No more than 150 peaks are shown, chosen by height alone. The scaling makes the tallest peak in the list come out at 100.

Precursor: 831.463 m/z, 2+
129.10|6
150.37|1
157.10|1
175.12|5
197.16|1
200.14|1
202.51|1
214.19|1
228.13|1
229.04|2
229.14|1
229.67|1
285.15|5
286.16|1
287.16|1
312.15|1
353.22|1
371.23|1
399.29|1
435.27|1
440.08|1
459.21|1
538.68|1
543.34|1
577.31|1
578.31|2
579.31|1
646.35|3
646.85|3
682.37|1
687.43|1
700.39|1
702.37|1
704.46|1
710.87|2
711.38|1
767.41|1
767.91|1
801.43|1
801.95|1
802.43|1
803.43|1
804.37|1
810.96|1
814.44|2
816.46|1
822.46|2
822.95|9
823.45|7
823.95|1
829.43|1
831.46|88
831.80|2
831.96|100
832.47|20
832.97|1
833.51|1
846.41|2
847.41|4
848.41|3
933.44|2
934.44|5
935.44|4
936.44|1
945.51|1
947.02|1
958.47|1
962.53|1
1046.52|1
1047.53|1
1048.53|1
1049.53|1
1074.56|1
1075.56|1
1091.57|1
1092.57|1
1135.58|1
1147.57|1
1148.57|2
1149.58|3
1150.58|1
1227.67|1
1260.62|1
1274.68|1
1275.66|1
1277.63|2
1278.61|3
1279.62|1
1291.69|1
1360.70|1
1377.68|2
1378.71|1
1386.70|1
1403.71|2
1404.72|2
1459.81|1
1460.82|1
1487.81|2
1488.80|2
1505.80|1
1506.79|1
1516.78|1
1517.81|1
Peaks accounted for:
- 175.12: y1
- 435.27: y3
- 704.46: y5
- 833.51: y6
- 962.53: y7
- 1091.57: y8
- 1291.69: y10
- 646.35: y10^2
- 710.87: y11^2
- 767.41: y12^2
- 371.23: b3
- 700.39: b6
- 829.43: b7
- 958.47: b8
- 1227.67: b10
- 1487.81: b12
- 687.43: y5-NH3
- 816.46: y6-NH3
- 945.51: y7-NH3
- 1074.56: y8-NH3
- 1274.68: y10-NH3
- 1403.71: y11-NH3
- 702.37: y11-NH3^2
- 1516.78: y12-NH3
- 353.22: b3-H2O
- 682.37: b6-H2O
- 214.19: a2
- 801.43: a7
- 1459.81: a12
- 822.46: precursor-H2O^2
- 822.95: precursor-NH3^2
- 831.46: precursor^2
- 459.21: int. ESLE
- 646.85: y10^2+i
- 711.38: y11^2+i
- 767.91: y12^2+i
- 802.43: a7+i
- 823.45: precursor-NH3^2+i
- 823.95: precursor-NH3^2+2i
- 831.96: precursor^2+i
- 1075.56: y8-NH3+i
- 1092.57: y8+i
- 1404.72: y11-NH3+i
- 1460.82: a12+i
- 1488.80: b12+i
Proposed sequence: KIESLEEEIRFLR
How sure: 99%
Next best: none
Explained intensity: 72%
Neutral mass: 1660.911 Da
Another precursor seems to contribute: GVQVETISPGDGRTFP/2 at m/z 830.42, with b2 157.10, b3 285.15, y5 577.31, y8 846.41, y9 933.44, y11 1147.57

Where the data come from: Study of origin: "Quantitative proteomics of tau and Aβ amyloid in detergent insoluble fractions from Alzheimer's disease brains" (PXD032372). organism=Homo sapiens. Digestion enzyme: Lys-N. Spectra from Orbitrap Eclipse, fragmentation method HCD.